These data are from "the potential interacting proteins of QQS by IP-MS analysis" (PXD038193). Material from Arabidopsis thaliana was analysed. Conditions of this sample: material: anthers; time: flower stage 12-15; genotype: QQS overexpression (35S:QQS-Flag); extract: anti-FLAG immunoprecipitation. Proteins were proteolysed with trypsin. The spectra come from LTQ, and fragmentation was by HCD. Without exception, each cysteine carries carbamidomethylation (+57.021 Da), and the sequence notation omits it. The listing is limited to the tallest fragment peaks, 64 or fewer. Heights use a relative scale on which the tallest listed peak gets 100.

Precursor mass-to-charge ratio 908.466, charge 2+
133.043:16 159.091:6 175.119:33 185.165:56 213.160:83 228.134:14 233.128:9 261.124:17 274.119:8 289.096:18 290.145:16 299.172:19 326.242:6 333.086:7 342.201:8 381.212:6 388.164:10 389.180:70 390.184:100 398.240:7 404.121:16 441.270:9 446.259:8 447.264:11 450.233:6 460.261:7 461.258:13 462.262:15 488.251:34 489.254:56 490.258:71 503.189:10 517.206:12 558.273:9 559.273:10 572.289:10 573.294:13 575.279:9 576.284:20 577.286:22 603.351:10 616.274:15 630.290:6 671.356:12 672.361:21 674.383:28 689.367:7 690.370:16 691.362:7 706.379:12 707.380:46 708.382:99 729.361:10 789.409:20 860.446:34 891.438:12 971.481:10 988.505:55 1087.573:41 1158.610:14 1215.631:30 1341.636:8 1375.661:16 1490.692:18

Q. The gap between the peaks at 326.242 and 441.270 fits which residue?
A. The residue matching the gap of 115.028 is aspartate (D), residue mass 115.027.

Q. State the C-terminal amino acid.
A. That is arginine (R).

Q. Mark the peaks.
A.
- 213.160: b2
- 490.258: y4
- 185.165: a2
- 988.505: y9
- 1087.573: y10
- 860.446: y8
- 175.119: y1
- 1215.631: y12
- 674.383: y6
- 789.409: y7
- 299.172: AVQ internal
- 1490.692: y14
- 289.096: CGA internal
- 133.043: Imm-C(cam)
- 1375.661: y13
- 290.145: y2
- 404.121: DCGA internal
- 228.134: GAV internal
- 1158.610: y11
- 729.361: b7
- 388.164: CGAV internal
- 971.481: y9-17
- 603.351: y5
- 441.270: b4
- 342.201: LLD internal
- 333.086: DCG internal
- 326.242: b3

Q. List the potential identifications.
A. VLLDCGAVQADALTVDR (confidence 99%)